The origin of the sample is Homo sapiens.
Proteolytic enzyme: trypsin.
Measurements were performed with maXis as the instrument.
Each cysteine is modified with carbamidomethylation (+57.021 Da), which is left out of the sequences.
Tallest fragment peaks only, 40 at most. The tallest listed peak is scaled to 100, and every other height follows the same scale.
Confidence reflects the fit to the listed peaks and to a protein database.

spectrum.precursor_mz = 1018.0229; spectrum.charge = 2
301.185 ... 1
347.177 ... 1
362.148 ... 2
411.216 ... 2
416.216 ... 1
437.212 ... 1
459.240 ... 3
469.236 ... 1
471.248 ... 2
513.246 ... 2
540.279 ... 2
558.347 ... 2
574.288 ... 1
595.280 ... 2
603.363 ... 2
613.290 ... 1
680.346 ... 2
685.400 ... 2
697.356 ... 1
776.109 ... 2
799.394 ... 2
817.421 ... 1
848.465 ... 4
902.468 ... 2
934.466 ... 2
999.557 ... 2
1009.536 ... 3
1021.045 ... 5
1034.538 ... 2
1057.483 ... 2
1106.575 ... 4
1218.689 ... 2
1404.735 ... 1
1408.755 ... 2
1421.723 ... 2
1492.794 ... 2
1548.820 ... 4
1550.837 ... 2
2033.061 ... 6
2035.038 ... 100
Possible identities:
#1 ASQGISSWLAWYQQKPGK, probability 90%
PTMs: none
Theoretical neutral mass: 2034.0323 Da
Intensity explained: 61%
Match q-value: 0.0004
Order not shown by the fragments: A1-S7, W8-A10, Q13-K15, P16-K18
Fragment matches:
301.185	y3+
613.290	b7-H2O+
685.400	y6+
848.465	y7+
1034.538	y8+
1404.735	y11+
2035.038	p+